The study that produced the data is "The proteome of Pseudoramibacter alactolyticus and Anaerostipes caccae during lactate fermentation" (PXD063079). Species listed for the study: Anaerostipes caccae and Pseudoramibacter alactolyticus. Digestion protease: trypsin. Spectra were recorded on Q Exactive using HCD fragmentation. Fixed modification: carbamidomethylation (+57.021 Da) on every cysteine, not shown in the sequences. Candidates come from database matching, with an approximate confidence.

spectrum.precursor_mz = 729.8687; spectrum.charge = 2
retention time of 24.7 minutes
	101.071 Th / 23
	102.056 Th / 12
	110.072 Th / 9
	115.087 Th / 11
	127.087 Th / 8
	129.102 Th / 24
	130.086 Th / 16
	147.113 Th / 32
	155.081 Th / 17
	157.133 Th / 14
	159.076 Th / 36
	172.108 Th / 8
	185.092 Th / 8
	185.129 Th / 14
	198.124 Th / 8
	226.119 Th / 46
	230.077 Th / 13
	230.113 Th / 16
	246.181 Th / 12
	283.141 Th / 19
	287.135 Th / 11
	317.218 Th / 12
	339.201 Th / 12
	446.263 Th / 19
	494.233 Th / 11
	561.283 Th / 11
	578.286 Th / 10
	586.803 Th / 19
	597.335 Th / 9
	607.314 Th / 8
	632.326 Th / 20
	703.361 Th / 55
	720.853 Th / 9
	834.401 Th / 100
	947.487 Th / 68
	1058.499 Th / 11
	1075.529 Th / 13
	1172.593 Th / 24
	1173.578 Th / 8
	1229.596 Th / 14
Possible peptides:
1) TGAGPQIMAADEAVK	confident, 99%
Chemical formula: C61H103N17O22S
Error: +3.0 ppm
Share of listed intensity explained: 82%
Cleavages seen: 12 of 14
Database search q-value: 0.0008
Protein: BMC domain protein (HMP0721_2479, E6MKE3)
Location: 78-92
Species: Pseudoramibacter alactolyticus
Stretches of unproven order: T1-G2, P5-Q6
Peak assignments:
ion	m/z
y8	834.401
y9	947.487
y7	703.361
int PQ	226.119
b2	159.076
y1	147.113
y11	1172.593
y1-H2O	129.102
imm. Q	101.071
y6	632.326
y11++	586.803
y4	446.263
int GPQ	283.141
int GP	155.081
b3	230.113
y1-NH3	130.086
int PQI	339.201
imm. E	102.056
y3	317.218
y2	246.181
y5	561.283
b4	287.135
b6-H2O	494.233
y11-NH3++	578.286
int PQ-CO	198.124
int GP-CO	127.087
b7-H2O	607.314